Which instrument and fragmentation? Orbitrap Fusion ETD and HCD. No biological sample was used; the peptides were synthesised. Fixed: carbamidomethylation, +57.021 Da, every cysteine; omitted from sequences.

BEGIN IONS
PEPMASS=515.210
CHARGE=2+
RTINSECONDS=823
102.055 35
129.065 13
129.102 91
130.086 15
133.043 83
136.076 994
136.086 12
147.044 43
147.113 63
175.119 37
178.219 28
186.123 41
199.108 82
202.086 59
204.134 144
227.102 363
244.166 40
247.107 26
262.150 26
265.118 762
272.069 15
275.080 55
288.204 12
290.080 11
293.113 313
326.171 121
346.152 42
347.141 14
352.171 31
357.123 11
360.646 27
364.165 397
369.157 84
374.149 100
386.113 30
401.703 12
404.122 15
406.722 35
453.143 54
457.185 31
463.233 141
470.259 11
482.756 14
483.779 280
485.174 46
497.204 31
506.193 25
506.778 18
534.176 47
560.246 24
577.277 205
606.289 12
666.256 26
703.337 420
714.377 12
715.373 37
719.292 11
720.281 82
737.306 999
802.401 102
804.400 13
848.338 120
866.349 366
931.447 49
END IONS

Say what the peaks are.
y1 at 147.113, y2 at 204.134, y3 at 364.165, y4 at 463.233, y5 at 577.277, y6 at 737.306, y6^2 at 369.157, y7 at 866.349, b2 at 293.113, b3 at 453.143, b5 at 666.256, y1-18 at 129.102, y1-17 at 130.086, y2-18 at 186.123, y3-18 at 346.152, y3-17 at 347.141, y5-17 at 560.246, y6-17 at 720.281, y6-17^2 at 360.646, y7-18 at 848.338, a2 at 265.118, int EC-18 at 272.069, int CN at 275.080, int EC at 290.080, int CNV at 374.149, int ECN-18 at 386.113, int ECN at 404.122, int CNVC at 534.176, imm(E) at 102.055, imm(C(cam)) at 133.043, imm(Y) at 136.076

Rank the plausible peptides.
YECNVCGK - very strong, 99%

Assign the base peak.
It is y6 at m/z 737.306: the last 6 residues (CNVCGK), charge 1+.

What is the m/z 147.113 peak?
The peak at m/z 147.113 is the ion y1, which here means the last residue (K), charge 1+.

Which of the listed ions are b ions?
b2, b3 and b5.

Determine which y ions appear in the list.
y1, y2, y3, y4, y5, y6 and y7.